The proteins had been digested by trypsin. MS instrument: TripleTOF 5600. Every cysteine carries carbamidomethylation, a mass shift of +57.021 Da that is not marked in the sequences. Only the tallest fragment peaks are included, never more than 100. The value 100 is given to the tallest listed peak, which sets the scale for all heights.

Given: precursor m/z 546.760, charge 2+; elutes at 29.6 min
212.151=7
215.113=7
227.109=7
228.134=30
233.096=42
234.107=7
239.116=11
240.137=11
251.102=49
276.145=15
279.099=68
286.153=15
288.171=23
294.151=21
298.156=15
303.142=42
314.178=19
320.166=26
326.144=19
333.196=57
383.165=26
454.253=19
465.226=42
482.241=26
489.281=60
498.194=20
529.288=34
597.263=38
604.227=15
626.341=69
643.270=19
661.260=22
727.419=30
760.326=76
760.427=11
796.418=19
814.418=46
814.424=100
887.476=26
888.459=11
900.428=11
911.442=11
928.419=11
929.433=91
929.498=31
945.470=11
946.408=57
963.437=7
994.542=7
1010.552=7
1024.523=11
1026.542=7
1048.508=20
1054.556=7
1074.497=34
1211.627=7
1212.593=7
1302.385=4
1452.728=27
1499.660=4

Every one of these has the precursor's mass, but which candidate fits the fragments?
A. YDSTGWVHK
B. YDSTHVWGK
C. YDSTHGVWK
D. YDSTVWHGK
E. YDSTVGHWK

C

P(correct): 0.99
Peak identities: 333.20 = y2; 489.28 = y4; 626.34 = y5; 814.42 = y7; 929.43 = y8; 465.23 = y8++; 279.10 = b2; 604.23 = b5; 661.26 = b6; 760.33 = b7; 946.41 = b8; 796.42 = y7-H2O; 911.44 = y8-H2O; 251.10 = a2; 286.15 = int. VW; 326.14 = int. STH; 383.17 = int. STHG